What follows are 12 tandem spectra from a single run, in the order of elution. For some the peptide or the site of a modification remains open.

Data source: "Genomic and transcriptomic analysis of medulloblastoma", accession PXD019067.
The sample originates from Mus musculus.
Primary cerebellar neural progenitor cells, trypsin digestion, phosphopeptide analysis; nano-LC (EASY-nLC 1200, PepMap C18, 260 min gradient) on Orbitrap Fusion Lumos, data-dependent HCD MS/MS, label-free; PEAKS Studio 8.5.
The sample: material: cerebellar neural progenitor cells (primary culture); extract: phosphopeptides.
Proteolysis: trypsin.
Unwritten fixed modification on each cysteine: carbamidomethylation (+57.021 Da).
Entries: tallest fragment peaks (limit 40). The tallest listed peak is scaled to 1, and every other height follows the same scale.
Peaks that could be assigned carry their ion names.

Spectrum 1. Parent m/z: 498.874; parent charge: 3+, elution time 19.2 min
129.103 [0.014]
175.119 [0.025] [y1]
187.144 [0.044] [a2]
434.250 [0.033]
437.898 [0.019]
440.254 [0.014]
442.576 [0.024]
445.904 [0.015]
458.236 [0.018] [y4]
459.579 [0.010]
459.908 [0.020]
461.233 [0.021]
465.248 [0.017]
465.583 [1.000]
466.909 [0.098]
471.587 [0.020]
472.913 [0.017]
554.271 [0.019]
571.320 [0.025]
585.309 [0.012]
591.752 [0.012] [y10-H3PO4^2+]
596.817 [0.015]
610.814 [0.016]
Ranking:
1. TINHQM[+15.9949]ES[+79.9663]PGER, high
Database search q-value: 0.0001
Taxon: Mus musculus

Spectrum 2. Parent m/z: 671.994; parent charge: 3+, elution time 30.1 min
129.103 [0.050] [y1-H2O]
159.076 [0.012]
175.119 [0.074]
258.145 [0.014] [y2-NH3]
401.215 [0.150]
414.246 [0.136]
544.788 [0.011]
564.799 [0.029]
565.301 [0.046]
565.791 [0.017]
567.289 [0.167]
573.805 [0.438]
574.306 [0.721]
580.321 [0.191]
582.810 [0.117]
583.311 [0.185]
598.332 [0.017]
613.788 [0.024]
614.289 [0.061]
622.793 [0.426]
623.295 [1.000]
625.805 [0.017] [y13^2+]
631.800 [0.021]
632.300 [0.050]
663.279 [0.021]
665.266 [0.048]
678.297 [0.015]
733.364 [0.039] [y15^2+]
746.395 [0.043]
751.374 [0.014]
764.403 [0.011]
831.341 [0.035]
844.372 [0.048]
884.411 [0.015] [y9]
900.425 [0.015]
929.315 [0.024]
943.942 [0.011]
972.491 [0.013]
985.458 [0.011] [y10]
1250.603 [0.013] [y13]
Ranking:
1. KS[+79.9663]PVGKSPPATGSAYGSSQK, low
2. KSPVGKS[+79.9663]PPATGSAYGSSQK, very low
Positional isomers that this scan does not fully resolve.

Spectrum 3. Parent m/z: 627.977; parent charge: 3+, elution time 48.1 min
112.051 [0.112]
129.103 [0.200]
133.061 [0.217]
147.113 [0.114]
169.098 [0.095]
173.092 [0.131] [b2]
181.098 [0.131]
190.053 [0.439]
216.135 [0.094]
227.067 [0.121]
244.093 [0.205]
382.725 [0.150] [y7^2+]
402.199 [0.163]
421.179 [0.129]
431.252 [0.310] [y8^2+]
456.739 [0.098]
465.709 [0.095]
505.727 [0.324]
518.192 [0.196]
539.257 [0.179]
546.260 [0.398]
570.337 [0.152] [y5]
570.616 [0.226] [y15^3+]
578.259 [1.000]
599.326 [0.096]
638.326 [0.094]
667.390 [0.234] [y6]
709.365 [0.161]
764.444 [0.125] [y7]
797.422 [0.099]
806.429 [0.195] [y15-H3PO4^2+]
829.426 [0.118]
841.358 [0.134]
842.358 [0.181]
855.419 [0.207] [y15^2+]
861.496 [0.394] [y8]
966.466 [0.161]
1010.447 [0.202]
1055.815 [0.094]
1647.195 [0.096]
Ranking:
1. ATPTES[+79.9663]PEKPPPPAVQR, moderate
2. ATPT[+79.9663]ESPEKPPPPAVQR, very low
Positional isomers that this scan does not fully resolve.
Taxon: Mus musculus

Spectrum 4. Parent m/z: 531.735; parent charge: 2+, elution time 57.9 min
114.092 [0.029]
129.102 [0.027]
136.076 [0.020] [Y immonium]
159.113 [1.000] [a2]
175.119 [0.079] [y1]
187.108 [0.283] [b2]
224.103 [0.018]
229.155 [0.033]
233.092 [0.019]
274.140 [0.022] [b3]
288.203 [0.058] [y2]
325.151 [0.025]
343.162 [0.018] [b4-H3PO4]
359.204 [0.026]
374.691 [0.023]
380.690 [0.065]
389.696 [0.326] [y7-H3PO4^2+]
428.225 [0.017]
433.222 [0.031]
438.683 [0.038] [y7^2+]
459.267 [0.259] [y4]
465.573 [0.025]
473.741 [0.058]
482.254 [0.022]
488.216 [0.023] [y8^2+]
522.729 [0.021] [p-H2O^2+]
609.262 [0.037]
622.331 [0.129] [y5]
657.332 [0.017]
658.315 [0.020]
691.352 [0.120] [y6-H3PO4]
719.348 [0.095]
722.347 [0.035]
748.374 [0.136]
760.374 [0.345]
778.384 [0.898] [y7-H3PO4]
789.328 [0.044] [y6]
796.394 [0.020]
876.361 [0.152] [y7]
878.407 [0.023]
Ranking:
1. SVSS[+79.9663]YGNIR, very high
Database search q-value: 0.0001
Taxon: Mus musculus

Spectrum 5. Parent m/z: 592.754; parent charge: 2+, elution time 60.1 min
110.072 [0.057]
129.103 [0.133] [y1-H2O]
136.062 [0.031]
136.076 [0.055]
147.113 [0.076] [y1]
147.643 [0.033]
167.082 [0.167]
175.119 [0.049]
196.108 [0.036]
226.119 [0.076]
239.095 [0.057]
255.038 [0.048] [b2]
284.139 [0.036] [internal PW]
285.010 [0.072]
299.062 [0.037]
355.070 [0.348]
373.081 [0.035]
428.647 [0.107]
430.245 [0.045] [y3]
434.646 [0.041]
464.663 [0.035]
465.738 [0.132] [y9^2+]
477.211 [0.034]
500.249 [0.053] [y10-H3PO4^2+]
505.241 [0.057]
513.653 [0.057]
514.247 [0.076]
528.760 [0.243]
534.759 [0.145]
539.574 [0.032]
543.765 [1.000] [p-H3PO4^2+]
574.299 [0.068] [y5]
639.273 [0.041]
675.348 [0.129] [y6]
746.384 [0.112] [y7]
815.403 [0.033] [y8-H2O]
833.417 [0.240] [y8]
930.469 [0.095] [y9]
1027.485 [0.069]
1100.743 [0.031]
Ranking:
1. SS[+79.9663]PSATSGPWK, high
Taxon: Mus musculus

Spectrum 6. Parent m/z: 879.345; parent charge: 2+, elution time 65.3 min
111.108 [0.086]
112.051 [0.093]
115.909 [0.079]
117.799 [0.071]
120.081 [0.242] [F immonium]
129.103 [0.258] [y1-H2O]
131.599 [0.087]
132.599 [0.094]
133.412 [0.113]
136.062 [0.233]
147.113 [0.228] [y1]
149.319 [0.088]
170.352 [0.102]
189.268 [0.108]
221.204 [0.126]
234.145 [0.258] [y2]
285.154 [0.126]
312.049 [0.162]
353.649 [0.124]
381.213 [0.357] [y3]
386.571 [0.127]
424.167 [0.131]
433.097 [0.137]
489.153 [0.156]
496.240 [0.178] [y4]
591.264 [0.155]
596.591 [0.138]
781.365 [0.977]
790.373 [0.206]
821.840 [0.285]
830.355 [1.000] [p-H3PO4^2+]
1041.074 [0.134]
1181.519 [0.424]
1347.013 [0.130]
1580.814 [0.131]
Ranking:
1. NDVS[+79.9663]RENS[+79.9663]TVDFSK, low
2. NDVS[+79.9663]RENST[+79.9663]VDFSK, very low
3. NDVSRENS[+79.9663]T[+79.9663]VDFSK, very low
Positional isomers that this scan does not fully resolve.
Taxon: Mus musculus

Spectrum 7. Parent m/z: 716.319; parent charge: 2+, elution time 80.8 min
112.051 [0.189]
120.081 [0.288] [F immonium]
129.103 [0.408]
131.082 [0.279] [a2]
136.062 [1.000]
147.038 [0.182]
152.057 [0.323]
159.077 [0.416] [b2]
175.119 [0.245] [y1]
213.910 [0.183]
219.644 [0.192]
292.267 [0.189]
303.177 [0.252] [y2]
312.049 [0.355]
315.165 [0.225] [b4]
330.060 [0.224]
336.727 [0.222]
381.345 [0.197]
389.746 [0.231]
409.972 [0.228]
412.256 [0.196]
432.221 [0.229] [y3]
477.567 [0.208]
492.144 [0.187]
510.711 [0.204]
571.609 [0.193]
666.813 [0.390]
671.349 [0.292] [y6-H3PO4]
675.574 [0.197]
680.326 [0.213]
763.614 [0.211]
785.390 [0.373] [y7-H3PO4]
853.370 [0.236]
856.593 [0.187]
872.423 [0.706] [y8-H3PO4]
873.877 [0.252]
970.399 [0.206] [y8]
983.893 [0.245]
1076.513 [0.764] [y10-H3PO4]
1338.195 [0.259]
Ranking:
1. SAVGFSNGS[+79.9663]LEQR, very high
Taxon: Mus musculus

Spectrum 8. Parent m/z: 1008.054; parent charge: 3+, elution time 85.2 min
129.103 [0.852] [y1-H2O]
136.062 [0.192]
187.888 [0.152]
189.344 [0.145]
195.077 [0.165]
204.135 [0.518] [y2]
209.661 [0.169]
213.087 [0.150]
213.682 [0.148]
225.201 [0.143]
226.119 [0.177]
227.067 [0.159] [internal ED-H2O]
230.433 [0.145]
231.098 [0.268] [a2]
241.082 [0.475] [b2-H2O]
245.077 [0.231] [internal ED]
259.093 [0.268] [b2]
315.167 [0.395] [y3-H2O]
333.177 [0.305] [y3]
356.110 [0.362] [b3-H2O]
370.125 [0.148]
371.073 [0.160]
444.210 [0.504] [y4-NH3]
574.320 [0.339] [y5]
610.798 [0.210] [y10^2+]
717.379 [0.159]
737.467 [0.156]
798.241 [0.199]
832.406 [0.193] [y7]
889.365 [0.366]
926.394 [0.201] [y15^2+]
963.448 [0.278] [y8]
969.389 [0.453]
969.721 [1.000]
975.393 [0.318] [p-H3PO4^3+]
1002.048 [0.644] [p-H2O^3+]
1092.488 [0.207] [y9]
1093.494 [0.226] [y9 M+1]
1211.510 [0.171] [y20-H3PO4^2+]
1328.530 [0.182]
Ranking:
1. EEDEDS[+79.9663]EKEEEEEDKEMEELQEGK, high
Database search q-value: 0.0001
Taxon: Mus musculus

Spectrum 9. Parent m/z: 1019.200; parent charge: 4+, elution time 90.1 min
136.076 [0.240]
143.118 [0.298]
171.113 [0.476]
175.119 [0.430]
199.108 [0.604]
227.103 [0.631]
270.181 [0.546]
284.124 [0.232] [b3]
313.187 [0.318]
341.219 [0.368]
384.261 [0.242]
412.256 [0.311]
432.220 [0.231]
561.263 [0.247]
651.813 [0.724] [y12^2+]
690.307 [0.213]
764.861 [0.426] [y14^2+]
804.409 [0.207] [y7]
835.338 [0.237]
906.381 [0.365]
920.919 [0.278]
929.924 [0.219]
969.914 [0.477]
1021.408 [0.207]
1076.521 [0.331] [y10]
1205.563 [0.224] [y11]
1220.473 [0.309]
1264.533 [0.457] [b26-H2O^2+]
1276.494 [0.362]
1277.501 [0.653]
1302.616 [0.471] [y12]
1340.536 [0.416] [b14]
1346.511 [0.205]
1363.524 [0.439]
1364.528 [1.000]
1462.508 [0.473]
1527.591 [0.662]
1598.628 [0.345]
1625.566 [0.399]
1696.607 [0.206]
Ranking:
1. GPEASTQGSHGDTDPGLTGSKDS[+79.9663]PSVPEPEGSQSNDELVK, very low
2. GPEASTQGSHGDTDPGLTGS[+79.9663]KDSPSVPEPEGSQSNDELVK, very low
3. GPEASTQGSHGDTDPGLTGSKDSPS[+79.9663]VPEPEGSQSNDELVK, very low
4. GPEASTQGSHGDTDPGLT[+79.9663]GSKDSPSVPEPEGSQSNDELVK, very low
Positional isomers that this scan does not fully resolve.

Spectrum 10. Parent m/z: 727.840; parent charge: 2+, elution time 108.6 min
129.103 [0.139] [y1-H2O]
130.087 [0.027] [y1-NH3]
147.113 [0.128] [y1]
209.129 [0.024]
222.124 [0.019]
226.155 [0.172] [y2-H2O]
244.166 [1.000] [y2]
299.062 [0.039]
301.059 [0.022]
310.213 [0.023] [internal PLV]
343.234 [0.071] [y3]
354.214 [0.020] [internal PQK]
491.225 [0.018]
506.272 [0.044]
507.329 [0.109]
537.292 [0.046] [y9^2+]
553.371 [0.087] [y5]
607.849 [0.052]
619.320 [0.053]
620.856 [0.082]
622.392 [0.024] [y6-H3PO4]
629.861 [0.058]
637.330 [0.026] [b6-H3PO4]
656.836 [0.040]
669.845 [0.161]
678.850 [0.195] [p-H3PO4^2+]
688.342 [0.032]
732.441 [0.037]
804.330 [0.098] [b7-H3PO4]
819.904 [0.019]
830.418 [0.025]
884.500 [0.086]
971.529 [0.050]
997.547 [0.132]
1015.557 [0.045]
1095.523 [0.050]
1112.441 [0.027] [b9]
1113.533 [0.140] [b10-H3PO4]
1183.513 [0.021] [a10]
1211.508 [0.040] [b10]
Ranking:
1. [+42.0106]-ATS[+79.9663]PQKS[+79.9663]PLVPK, moderate
2. [+42.0106]-AT[+79.9663]SPQKS[+79.9663]PLVPK, very low
Positional isomers that this scan does not fully resolve.
Taxon: Mus musculus

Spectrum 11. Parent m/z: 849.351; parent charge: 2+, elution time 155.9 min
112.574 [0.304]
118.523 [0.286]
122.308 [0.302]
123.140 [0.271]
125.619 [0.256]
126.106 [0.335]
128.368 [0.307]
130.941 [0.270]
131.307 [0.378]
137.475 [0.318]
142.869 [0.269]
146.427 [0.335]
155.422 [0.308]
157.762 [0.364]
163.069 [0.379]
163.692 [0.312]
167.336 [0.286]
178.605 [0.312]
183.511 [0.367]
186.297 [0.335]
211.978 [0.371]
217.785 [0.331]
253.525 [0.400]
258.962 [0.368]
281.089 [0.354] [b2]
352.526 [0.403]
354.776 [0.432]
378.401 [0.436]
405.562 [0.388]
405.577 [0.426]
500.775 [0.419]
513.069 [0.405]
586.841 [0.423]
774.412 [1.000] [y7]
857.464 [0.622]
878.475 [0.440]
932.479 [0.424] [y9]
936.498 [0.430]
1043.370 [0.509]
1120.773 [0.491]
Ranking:
1. LS[+79.9663]NGS[+79.9663]FSAPSLTNSR, low

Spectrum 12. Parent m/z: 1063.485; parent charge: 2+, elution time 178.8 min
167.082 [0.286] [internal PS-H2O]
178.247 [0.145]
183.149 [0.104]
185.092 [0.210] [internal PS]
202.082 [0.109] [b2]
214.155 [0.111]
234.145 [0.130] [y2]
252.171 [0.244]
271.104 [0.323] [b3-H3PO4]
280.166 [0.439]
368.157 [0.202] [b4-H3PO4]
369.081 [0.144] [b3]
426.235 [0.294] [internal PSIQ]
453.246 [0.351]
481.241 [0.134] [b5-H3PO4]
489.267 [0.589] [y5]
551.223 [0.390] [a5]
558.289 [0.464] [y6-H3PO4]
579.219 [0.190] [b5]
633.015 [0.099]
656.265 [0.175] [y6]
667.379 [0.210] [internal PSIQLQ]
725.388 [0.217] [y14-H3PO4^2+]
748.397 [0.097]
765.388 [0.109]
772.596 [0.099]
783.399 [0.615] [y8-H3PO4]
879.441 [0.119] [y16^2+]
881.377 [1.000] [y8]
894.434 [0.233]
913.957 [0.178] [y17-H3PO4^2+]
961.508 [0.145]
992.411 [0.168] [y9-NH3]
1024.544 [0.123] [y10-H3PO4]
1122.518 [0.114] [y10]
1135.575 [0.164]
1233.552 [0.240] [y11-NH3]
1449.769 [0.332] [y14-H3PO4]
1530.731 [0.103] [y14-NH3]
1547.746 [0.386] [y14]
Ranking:
1. SNS[+79.9663]PLPSIQLQPQS[+79.9663]PSASK, very high
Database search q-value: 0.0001
Taxon: Mus musculus